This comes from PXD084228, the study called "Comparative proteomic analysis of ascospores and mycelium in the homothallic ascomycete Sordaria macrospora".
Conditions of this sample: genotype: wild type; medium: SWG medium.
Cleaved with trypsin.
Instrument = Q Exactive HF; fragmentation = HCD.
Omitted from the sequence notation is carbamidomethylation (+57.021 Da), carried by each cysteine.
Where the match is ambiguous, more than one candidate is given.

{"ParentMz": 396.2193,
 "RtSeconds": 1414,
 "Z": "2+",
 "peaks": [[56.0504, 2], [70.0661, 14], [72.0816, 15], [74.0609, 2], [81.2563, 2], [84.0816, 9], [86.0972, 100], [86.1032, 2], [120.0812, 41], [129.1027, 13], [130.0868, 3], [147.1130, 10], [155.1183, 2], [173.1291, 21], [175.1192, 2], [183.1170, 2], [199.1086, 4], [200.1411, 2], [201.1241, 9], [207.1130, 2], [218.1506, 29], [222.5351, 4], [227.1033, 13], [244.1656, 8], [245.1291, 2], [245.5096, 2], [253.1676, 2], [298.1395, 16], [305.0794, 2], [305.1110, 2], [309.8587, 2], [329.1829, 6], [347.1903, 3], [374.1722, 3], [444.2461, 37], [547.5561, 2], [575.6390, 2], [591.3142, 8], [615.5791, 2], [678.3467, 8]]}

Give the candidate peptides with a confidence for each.
LSFPEAK (0.99)

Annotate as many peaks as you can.
70.0661 imm(P) | 84.0816 imm(K-NH3) | 86.0972 imm(L/I) | 120.0812 imm(F) | 129.1027 y1-H2O | 130.0868 y1-NH3 | 147.1130 y1 | 173.1291 a2 | 199.1086 internal-PE-CO | 200.1411 y2-H2O | 201.1241 b2 | 218.1506 y2 | 227.1033 internal-PE | 245.1291 internal-FP | 298.1395 internal-PEA | 329.1829 y3-H2O | 347.1903 y3 | 374.1722 internal-FPE | 444.2461 y4 | 591.3142 y5 | 678.3467 y6

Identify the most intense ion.
Ion: imm(L/I). m/z: 86.0972. Corresponds to the immonium ion of leucine or isoleucine.